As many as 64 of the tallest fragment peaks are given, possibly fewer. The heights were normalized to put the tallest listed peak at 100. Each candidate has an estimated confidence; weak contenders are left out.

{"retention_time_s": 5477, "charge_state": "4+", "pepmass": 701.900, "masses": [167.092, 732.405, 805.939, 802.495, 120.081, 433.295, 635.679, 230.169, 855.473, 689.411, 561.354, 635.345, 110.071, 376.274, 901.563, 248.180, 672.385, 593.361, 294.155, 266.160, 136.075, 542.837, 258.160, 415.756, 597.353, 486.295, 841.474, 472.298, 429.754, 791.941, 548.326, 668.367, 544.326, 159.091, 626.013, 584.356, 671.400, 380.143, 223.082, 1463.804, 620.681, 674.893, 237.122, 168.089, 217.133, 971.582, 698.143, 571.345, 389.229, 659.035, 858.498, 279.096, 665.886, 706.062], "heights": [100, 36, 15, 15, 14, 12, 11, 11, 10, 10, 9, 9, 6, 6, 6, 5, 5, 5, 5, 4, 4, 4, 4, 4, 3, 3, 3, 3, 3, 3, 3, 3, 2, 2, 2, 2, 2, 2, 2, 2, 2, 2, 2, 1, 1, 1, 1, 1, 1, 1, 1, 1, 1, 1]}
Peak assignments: imm H at 110.071 | imm F at 120.081 | imm Y at 136.075 | cleaved tag at 230.169 | b2++ at 258.160 | int VH(cam)-CO at 266.160 | int YD at 279.096 | int VH(cam) at 294.155 | y1 at 376.274 | int TYD at 380.143 | b5++ at 429.754 | y2 at 433.295 | b6++ at 486.295 | b7++ at 542.837 | y3-NH3 at 544.326 | y7++ at 548.326 | y3 at 561.354 | b8-H2O++ at 584.356 | b8++ at 593.361 | b3-NH3 at 597.353 | b13+++ at 635.345 | b13+++ 13C at 635.679 | b9-H2O++ at 665.886 | b14+++ at 668.367 | y9++ at 671.400 | y4-NH3 at 672.385 | b9++ at 674.893 | y4 at 689.411 | b15+++ at 706.062 | b10++ at 732.405 | y5 at 802.495 | b11++ at 805.939 | b5-NH3 at 841.474 | b12++ at 855.473 | b5 at 858.498 | y6 at 901.563 | b6 at 971.582 | b10 at 1463.804
Top hit: (tmt)-ERVPFILTYDFVH(cam)VIQQGK(tmt)
Confidence: highly likely
Chemical formula: C126[13C]8H208N30[15N]2O33
Monoisotopic mass: 2803.5791 Da
Order not shown by the fragments: E1-R2, V3-F5

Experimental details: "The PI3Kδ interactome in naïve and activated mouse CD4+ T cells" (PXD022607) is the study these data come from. The sample comes from Mus musculus. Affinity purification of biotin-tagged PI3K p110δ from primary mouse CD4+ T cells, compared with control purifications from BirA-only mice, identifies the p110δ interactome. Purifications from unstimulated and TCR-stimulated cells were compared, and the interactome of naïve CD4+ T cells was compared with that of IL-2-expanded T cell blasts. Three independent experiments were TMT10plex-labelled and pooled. The sample: material: CD4+ T cell blasts; extract: streptavidin affinity purification; mixed: p110δ-AviTag vs control pull-down, unstimulated vs TCR-stimulated. The peptides result from digestion with trypsin. Instrument: Q Exactive Plus; fragmentation: HCD.